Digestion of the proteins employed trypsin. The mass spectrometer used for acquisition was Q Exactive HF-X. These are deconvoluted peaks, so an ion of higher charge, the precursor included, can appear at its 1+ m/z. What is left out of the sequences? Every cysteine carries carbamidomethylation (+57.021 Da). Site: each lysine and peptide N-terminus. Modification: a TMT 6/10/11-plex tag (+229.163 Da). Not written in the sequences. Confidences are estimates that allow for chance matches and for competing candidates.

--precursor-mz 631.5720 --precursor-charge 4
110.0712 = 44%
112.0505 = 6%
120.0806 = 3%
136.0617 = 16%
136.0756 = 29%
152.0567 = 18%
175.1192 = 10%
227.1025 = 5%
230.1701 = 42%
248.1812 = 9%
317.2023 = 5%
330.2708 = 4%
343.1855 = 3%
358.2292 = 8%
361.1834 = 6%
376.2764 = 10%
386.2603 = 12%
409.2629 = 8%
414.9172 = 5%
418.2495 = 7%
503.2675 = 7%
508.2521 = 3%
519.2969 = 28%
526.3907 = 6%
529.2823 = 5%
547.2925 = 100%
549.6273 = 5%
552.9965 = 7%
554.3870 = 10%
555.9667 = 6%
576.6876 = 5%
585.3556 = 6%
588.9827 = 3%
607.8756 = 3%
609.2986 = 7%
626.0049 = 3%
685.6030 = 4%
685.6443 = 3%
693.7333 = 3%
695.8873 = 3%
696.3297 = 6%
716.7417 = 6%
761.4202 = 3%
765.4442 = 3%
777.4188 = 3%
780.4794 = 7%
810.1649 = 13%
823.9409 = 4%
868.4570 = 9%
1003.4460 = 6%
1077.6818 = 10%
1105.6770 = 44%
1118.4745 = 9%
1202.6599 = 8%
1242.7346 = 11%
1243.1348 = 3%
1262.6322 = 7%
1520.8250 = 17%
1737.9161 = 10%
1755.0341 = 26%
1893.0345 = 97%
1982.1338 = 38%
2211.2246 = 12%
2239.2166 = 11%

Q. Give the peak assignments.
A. 175.1192 = y1+ | 361.1834 = y3+ | 508.2521 = y4+ | 609.2986 = y5+ | 696.3297 = y6+ | 1003.4460 = y9+ | 1118.4745 = y10+ | 358.2292 = b1+ | 585.3556 = b3+ | 1105.6770 = b5+ | 1242.7346 = b6+ | 414.9172 = b6+++ | 1520.8250 = b8+ | 823.9409 = b10-H2O++ | 1077.6818 = a5+ | 110.0712 = immonium H | 120.0806 = immonium F | 136.0756 = immonium Y | 230.1701 = cleaved tag

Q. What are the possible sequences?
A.
#1 QLNYKHYDGSYSTFGER, 99%

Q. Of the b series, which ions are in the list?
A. b1, b3, b5, b6 and b8.